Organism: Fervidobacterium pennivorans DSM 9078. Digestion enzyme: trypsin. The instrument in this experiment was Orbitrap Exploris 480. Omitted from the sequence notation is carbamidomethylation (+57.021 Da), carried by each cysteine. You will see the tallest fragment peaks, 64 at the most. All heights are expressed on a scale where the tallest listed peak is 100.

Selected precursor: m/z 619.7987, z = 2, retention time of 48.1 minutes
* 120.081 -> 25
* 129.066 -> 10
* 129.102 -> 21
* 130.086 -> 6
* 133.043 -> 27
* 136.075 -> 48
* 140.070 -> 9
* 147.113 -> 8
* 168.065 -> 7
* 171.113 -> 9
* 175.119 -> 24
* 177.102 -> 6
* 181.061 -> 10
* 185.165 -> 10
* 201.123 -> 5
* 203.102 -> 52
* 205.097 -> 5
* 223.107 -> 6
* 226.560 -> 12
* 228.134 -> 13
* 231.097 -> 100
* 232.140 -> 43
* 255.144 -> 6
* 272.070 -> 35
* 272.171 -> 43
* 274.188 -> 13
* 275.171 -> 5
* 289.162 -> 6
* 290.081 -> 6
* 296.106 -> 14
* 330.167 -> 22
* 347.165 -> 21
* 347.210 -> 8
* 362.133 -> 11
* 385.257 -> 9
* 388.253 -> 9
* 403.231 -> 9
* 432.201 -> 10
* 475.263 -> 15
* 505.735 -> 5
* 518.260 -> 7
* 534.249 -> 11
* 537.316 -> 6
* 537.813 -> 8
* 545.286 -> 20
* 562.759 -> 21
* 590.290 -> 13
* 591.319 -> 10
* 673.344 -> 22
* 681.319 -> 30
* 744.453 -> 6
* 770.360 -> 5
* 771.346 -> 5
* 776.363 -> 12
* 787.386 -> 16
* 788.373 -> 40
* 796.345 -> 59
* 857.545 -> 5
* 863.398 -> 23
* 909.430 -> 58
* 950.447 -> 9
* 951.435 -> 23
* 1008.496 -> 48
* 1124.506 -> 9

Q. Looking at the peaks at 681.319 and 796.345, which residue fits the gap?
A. They sit 115.026 apart, and that matches aspartate (D) (residue mass 115.027).

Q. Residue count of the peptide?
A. The peptide is 10 residues long.

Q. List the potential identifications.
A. {"TEVIDYDEVR": "high, 99%"}

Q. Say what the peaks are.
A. 175.119 = y_1 | 274.188 = y_2 | 403.231 = y_3 | 518.260 = y_4 | 681.319 = y_5 | 796.345 = y_6 | 909.430 = y_7 | 1008.496 = y_8 | 231.097 = b_2 | 330.167 = b_3 | 203.102 = a_2 | 136.075 = Y immonium

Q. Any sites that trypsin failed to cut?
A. Missed cleavages: none.

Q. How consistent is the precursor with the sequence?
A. Theoretical m/z = 619.7986, thus error = +0.2 ppm.

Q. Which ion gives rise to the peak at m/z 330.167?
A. You are looking at b_3 at m/z 330.167, which corresponds to the first 3 residues (TEV), charge 1+.

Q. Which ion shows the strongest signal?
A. You are looking at b_2 at m/z 231.097, which corresponds to the first 2 residues (TE), charge 1+.